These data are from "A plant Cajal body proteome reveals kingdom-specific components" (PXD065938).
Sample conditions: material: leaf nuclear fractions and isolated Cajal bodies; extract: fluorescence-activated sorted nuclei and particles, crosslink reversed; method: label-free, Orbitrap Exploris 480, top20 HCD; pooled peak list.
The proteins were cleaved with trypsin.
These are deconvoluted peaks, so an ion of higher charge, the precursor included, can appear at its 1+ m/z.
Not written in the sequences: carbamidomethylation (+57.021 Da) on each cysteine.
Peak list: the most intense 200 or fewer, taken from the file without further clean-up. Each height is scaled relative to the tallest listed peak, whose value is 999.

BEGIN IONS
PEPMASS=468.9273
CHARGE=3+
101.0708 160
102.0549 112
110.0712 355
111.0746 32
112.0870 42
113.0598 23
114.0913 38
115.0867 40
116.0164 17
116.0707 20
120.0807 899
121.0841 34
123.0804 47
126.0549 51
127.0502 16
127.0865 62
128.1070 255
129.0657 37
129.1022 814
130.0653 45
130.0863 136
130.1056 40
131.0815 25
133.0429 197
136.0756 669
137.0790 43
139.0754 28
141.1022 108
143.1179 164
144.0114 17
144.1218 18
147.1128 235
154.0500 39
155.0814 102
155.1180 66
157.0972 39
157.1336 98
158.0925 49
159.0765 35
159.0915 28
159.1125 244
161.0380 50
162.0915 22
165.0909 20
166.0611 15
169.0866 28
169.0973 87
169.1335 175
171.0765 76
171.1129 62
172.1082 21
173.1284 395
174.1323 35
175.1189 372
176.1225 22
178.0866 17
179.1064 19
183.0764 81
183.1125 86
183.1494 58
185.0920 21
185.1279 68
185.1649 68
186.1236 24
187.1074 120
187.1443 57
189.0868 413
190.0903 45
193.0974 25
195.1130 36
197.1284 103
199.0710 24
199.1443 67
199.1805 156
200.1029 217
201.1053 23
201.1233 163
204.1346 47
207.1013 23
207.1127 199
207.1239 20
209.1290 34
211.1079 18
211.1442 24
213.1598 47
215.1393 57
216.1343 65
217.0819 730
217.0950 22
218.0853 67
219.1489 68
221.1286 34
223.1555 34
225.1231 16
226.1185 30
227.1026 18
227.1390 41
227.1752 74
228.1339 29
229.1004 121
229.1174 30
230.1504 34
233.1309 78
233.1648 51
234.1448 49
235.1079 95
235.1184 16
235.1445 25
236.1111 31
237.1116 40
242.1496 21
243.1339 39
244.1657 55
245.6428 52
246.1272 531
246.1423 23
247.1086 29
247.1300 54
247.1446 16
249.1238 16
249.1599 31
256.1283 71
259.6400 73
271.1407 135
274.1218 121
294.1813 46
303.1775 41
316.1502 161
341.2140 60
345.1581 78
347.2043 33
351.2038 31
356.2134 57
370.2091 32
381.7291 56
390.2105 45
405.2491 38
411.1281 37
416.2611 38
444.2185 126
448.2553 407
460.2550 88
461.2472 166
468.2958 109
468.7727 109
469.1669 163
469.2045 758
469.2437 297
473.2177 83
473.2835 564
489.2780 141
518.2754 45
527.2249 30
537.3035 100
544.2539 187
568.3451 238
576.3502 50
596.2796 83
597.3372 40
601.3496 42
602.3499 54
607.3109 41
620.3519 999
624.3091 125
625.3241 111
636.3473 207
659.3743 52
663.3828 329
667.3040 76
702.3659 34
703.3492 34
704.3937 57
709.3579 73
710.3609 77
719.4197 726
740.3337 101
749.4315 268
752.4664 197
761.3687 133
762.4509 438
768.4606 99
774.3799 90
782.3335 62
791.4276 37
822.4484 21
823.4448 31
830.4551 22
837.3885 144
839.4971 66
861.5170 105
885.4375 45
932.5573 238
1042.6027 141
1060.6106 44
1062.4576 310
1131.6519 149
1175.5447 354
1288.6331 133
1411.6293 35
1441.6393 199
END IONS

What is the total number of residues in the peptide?
It contains 13 residues.

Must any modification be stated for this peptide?
Nope.

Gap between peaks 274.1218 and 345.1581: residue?
Difference 71.0363, in line with alanine (A) (residue mass 71.0371).

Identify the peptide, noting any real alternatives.
CLAQAVVSKPGFK
Confidence: 99%
Not ruled out: none

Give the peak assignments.
101.0708 -> immonium Q, 120.0807 -> immonium F, 121.0841 -> immonium F+i, 129.1022 -> y1-18, 130.0863 -> y1-17, 130.1056 -> y1-18+i, 133.0429 -> a1, 147.1128 -> y1, 246.1272 -> a2, 247.1300 -> a2+i, 271.1407 -> internal-AQA, 274.1218 -> b2, 294.1813 -> y2, 345.1581 -> b3, 351.2038 -> y3, 370.2091 -> internal-AQAV, 381.7291 -> y7^2, 448.2553 -> y4, 473.2177 -> b4, 527.2249 -> b5-17, 544.2539 -> b5, 576.3502 -> y5, 663.3828 -> y6, 762.4509 -> y7, 861.5170 -> y8, 932.5573 -> y9, 1042.6027 -> y10-18, 1060.6106 -> y10, 1131.6519 -> y11

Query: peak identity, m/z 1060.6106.
m/z 1060.6106 is labelled y10, which refers to the last 10 residues (QAVVSKPGFK), charge 1+.

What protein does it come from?
RAN GTPase-activating protein 1-like (LOC104242850, A0A1U7YAI1, Nicotiana sylvestris), residues 454 to 466 (other genes whose proteins hold it: 1).